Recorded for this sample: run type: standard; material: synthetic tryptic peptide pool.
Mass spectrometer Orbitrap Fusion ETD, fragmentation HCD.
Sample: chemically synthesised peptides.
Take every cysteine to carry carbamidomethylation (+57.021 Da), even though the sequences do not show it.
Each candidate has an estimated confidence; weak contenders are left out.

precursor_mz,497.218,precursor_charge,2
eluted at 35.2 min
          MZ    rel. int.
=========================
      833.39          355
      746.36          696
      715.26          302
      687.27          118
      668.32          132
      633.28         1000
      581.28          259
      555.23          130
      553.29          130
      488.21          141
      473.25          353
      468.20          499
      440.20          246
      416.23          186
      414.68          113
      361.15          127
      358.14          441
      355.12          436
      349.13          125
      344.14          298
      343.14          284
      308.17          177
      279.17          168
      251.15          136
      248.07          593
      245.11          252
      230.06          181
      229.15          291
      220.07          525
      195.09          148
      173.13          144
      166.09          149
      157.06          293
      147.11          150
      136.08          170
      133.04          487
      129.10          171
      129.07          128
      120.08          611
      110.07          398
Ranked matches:
#1 CSICGHLF [near certain, 99%]
Modifications: only the fixed ones
Matched intensity: 76%
Backbone bonds with an ion: 7 of 7
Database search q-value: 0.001
Ions assigned:
m/z 110.07: immonium H
m/z 120.08: immonium F
m/z 133.04: a1
m/z 166.09: y1
m/z 195.09: int GH
m/z 220.07: a2
m/z 230.06: b2-H2O
m/z 248.07: b2
m/z 251.15: int HL
m/z 279.17: y2
m/z 308.17: int GHL
m/z 343.14: b3-H2O
m/z 349.13: b6-H2O^2
m/z 355.12: int CGH
m/z 358.14: b6^2
m/z 361.15: b3
m/z 414.68: b7^2
m/z 416.23: y3
m/z 468.20: int ICGH
m/z 473.25: y4
m/z 488.21: precursor-H2O^2
m/z 633.28: y5
m/z 687.27: a6
m/z 715.26: b6
m/z 746.36: y6
m/z 833.39: y7